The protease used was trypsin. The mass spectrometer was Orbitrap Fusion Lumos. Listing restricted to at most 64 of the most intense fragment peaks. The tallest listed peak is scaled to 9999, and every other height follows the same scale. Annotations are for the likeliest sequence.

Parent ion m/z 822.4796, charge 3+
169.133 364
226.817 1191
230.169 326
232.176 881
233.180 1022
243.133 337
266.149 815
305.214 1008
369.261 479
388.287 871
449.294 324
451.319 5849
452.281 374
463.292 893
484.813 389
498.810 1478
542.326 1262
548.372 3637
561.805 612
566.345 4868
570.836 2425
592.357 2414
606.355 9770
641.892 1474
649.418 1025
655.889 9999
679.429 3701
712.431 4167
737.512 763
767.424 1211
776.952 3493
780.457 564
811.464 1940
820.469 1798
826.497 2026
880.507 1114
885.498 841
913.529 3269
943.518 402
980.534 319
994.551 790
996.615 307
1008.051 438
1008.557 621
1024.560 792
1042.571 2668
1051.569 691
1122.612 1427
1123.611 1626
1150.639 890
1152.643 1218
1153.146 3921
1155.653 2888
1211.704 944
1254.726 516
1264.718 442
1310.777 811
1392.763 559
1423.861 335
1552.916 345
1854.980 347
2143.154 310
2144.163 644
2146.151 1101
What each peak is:
y1	451.319
y2	566.345
y3	679.429
y4	826.497
y5	913.529
y6	1042.571
y7	1155.653
y8	1254.726
b1	737.512
b1++	369.261
b3++	463.292
b4	996.615
b4++	498.810
b5++	542.326
b6++	570.836
b7	1211.704
b7++	606.355
b8	1310.777
b8++	655.889
b9	1423.861
b9++	712.431
b10++	776.952
b11++	820.469
b14++	1008.051
y6-H2O	1024.560
b11-H2O++	811.464
int. IE	243.133
cleaved tag	305.214
b14++ M+1	1008.557
Interpretation: [TMTpro]-K[TMTpro]GMASGAVIESFLDK[TMTpro] 99%
Chemical formula: C92[13C]21H188N20[15N]6O31S; Monoisotopic mass: 2464.4181 Da; Precursor error: -0.5 ppm; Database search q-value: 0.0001; Precursor neutral mass: 2464.417 Da